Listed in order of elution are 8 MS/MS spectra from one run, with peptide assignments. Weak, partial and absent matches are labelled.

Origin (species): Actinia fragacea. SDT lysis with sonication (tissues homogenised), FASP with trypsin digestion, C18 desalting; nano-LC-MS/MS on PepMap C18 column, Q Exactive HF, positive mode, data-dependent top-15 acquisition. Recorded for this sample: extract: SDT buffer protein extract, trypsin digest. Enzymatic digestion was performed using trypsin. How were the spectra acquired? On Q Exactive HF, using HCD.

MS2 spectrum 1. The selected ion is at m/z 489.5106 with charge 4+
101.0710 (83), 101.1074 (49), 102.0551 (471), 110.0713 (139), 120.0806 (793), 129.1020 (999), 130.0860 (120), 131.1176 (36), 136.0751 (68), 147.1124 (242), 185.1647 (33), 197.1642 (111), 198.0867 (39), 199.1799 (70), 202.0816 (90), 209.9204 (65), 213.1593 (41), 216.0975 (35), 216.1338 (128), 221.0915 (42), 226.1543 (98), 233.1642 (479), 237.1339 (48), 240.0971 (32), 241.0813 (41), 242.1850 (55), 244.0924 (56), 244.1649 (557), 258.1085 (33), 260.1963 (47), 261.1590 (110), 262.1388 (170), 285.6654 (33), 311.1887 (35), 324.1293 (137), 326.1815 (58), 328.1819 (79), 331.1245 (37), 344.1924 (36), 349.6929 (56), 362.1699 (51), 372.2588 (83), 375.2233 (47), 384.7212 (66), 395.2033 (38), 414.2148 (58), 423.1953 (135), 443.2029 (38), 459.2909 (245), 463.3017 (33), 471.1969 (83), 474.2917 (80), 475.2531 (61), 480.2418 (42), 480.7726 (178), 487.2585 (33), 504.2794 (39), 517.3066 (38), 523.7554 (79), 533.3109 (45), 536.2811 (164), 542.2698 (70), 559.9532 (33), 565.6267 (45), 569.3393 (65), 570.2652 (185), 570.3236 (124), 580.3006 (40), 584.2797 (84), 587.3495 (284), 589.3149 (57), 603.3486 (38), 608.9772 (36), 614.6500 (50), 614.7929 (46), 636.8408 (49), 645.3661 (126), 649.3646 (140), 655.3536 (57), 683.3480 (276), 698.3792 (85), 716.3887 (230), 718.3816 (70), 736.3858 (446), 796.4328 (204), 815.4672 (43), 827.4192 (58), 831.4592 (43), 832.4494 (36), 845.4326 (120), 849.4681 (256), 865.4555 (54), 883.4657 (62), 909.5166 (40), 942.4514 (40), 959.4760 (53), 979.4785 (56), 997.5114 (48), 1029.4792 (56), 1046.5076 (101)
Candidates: none found

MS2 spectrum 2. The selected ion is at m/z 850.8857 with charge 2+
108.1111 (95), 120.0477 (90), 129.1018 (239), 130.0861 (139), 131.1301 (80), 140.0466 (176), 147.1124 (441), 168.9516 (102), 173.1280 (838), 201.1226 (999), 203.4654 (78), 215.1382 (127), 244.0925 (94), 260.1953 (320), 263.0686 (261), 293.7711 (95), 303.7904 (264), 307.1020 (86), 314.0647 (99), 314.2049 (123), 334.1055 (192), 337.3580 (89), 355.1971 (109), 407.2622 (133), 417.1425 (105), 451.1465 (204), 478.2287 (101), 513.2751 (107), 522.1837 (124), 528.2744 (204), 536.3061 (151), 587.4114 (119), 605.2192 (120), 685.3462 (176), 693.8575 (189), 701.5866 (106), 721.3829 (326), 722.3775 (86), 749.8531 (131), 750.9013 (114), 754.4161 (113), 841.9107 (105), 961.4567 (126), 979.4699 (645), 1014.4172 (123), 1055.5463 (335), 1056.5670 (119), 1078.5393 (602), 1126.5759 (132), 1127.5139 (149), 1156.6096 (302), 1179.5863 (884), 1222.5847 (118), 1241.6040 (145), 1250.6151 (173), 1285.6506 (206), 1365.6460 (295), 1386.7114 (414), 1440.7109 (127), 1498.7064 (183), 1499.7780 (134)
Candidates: not identified

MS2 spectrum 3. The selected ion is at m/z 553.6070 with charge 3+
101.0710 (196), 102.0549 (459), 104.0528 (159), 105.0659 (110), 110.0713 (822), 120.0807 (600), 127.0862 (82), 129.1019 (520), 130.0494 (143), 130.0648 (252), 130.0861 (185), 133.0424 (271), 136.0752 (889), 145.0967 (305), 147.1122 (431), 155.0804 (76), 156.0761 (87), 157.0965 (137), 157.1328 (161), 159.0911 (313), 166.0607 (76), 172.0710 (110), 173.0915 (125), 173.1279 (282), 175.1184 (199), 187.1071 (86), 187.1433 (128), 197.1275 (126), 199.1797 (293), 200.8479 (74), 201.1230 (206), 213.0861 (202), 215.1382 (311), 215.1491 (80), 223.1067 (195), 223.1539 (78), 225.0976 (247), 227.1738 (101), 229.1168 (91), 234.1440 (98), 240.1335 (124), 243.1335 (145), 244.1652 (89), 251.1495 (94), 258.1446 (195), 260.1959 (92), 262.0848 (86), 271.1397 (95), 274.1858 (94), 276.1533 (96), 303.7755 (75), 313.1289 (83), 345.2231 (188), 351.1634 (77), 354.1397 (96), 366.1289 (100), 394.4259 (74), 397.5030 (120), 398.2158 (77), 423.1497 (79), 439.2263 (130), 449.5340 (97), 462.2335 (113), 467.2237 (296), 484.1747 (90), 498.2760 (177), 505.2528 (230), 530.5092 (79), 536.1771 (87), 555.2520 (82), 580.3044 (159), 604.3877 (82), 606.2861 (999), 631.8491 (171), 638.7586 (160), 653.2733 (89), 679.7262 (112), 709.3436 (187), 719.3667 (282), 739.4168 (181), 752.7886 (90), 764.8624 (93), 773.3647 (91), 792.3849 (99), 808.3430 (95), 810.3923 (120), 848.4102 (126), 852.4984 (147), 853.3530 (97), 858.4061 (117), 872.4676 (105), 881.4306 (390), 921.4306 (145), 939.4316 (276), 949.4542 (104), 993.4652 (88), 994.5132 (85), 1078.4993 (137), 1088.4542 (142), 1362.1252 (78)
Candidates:
1. LESHIETEIGSWEK picked at isotope +1 [near certain, 99%]
Formula: C73H112N18O26; Source protein: Ribosome-binding protein 1-like (LOC116301044, A0A6P8IH09)
What each peak is: 102.0549 immonium E, 110.0713 immonium H, 129.1019 y_1-18, 130.0648 y_2-17(2+), 130.0861 y_1-17, 147.1122 y_1, 159.0911 immonium W, 215.1382 a_2, 223.1067 y_3-17(2+), 243.1335 b_2, 258.1446 y_2-18, 276.1533 y_2, 354.1397 ESH internal, 439.2263 a_4, 462.2335 y_3, 467.2237 b_4, 580.3044 b_5, 606.2861 y_5, 709.3436 b_6, 719.3667 y_6, 792.3849 b_7-18, 810.3923 b_7, 848.4102 y_7, 921.4306 b_8-18, 939.4316 b_8, 949.4542 y_8, 1078.4993 y_9

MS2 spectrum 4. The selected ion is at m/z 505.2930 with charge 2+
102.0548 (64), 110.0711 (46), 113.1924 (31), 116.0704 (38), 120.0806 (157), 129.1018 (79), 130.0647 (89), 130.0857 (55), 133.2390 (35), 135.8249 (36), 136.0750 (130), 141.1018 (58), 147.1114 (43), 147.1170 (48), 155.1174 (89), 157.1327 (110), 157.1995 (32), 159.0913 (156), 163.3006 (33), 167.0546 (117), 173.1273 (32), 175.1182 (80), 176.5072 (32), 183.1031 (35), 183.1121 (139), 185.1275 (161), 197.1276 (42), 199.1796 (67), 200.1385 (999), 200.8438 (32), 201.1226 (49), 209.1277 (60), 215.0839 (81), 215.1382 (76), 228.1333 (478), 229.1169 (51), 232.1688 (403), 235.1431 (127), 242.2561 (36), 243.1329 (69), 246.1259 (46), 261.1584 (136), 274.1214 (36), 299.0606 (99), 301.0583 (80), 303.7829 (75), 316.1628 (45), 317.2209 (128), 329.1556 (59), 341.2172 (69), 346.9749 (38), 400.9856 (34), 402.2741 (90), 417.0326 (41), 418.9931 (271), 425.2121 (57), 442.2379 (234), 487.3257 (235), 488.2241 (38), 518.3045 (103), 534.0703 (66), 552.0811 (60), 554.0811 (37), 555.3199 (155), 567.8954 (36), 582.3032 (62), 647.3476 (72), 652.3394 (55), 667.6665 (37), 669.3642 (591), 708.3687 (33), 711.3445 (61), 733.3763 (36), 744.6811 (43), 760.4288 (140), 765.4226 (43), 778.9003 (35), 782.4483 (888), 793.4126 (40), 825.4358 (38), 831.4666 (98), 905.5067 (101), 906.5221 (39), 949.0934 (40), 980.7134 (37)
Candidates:
1. NIINILN[Ammonia-loss]GR [likely, 70%]
2. other [long shot, 30%]
What each peak is: 175.1182 y_1, 200.1385 a_2, 228.1333 b_2, 329.1556 y_3, 341.2172 b_3, 425.2121 y_4-17, 442.2379 y_4, 555.3199 y_5, 652.3394 y_6-17, 669.3642 y_6, 760.4288 b_7-18, 765.4226 y_7-17, 782.4483 y_7

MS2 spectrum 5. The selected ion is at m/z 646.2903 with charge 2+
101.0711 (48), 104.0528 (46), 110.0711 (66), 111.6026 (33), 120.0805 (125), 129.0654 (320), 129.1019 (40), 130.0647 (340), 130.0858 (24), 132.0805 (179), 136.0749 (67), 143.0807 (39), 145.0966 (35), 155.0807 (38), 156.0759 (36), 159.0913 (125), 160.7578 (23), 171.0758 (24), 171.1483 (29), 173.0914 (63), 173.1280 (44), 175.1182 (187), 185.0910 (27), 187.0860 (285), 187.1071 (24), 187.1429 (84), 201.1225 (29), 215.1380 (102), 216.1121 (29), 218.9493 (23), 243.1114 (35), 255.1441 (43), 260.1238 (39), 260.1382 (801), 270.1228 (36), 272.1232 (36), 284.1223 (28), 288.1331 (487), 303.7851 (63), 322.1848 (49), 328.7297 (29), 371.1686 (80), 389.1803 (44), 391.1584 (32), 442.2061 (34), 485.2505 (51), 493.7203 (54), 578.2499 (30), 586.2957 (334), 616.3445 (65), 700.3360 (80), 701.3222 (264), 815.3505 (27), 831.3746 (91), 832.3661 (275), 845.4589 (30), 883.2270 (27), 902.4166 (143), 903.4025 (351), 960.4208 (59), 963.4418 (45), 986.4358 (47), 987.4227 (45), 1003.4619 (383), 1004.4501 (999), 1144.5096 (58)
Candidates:
1. TWTAMN[Deamidated]TYFR [near certain, 99%]
Formula: C59H82N14O17S
What each peak is: 104.0528 immonium M, 120.0805 immonium F, 136.0749 immonium Y, 145.0966 TA-28 internal, 155.0807 TA-18 internal, 159.0913 immonium W, 173.0914 TA internal, 175.1182 y_1, 260.1382 a_2, 270.1228 b_2-18, 288.1331 b_2, 322.1848 y_2, 371.1686 b_3-18, 389.1803 b_3, 442.2061 b_4-18, 485.2505 y_3, 493.7203 y_8-18(2+), 586.2957 y_4, 701.3222 y_5, 832.3661 y_6, 903.4025 y_7, 986.4358 y_8-18, 987.4227 y_8-17, 1004.4501 y_8

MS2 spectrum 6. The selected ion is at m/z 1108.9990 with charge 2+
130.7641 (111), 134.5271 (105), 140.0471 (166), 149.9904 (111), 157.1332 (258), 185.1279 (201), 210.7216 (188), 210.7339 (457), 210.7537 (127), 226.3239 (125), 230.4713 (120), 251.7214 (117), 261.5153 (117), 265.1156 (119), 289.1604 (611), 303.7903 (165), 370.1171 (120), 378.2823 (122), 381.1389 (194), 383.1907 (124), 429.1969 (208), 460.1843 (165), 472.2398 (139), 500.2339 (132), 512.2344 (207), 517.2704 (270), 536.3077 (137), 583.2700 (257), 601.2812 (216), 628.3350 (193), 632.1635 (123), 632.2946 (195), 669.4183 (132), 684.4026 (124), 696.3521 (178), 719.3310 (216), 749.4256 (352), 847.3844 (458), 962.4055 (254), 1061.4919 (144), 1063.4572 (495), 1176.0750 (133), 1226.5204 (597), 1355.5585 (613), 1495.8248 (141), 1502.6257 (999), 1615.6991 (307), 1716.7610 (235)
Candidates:
1. AIEDATLFEYTDQSDLDNR picked at isotope +1 [near certain, 99%]
Formula: C94H142N24O38; Source protein: Carboxylic ester hydrolase (LOC116299093, A0A6P8I6I9)
What each peak is: 157.1332 a_2, 185.1279 b_2, 265.1156 YT internal, 289.1604 y_2, 429.1969 b_4, 472.2398 a_5, 500.2339 b_5, 517.2704 y_4, 583.2700 b_6-18, 601.2812 b_6, 632.2946 y_5, 696.3521 b_7-18, 719.3310 y_6, 847.3844 y_7, 962.4055 y_8, 1063.4572 y_9, 1226.5204 y_10, 1355.5585 y_11, 1502.6257 y_12, 1615.6991 y_13, 1716.7610 y_14

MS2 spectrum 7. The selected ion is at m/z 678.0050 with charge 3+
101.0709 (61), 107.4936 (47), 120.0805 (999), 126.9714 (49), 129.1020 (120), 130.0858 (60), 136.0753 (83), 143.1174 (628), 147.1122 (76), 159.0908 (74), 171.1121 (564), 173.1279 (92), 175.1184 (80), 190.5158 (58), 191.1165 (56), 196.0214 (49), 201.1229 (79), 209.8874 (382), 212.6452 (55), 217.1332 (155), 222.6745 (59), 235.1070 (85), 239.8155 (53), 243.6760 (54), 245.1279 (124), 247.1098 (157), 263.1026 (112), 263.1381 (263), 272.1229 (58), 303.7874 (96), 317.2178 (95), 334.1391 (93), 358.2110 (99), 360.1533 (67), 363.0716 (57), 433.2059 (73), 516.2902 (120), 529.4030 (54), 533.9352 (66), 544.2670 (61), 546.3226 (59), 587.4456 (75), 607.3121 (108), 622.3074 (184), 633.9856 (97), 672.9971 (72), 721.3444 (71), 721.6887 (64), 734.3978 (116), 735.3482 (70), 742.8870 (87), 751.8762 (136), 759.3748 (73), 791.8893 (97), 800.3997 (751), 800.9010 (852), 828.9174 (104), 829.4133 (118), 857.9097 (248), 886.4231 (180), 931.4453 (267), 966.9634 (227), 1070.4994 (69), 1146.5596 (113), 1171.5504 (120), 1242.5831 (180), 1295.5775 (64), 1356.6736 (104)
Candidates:
1. VAFDPFLATGQESTTQGLK and a sodium ion in place of a proton (+21.982 Da), position not fixed by the fragments [very likely, 90%]
Source protein: Uncharacterized protein LOC116290232 (LOC116290232, A0A6P8H9G2)
What each peak is: 101.0709 immonium Q, 120.0805 immonium F, 129.1020 y_1-18, 130.0858 y_1-17, 143.1174 a_2, 147.1122 y_1, 171.1121 b_2, 217.1332 PF-28 internal, 235.1070 FD-28 internal, 245.1279 PF internal, 263.1026 FD internal, 317.2178 y_3, 334.1391 AFD internal, 358.2110 PFL internal, 360.1533 FDP internal, 433.2059 b_4, 546.3226 y_5, 734.3978 y_7, 751.8762 y_14(2+), 791.8893 y_15-17(2+), 800.3997 y_15(2+), 800.9010 y_15(2+) M+1, 857.9097 y_16(2+), 931.4453 y_17(2+), 966.9634 y_18(2+), 1070.4994 y_10, 1171.5504 y_11, 1242.5831 y_12

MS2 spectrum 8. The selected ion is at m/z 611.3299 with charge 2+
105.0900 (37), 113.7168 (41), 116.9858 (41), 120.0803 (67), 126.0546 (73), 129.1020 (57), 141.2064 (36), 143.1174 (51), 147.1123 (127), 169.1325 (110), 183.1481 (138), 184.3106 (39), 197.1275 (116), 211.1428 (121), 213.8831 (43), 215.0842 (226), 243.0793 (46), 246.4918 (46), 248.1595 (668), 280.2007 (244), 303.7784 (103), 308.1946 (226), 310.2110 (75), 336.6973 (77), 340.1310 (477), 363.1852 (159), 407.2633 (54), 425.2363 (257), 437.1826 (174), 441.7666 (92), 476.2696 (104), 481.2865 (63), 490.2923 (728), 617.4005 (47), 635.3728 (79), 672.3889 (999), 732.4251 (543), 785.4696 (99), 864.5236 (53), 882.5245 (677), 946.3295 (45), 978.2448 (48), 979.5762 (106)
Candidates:
1. C[Pyro-carbamidomethyl]VPPLPVIDTK [likely, 75%]
2. other [long shot, 25%]
What each peak is: 129.1020 y_1-18, 147.1123 y_1, 169.1325 VP-28 internal, 183.1481 PL-28 internal, 197.1275 VP internal, 211.1428 PL internal, 215.0842 a_2, 243.0793 b_2, 248.1595 y_2, 308.1946 PPL internal, 310.2110 LPV internal, 336.6973 y_6(2+), 340.1310 b_3, 363.1852 y_3, 407.2633 VPPL internal, 425.2363 PVID internal, 437.1826 b_4, 441.7666 y_8(2+), 476.2696 y_4, 481.2865 y_9-18(2+), 490.2923 y_9(2+), 617.4005 PPLPVI internal, 635.3728 PLPVID internal, 672.3889 y_6, 785.4696 y_7, 882.5245 y_8, 979.5762 y_9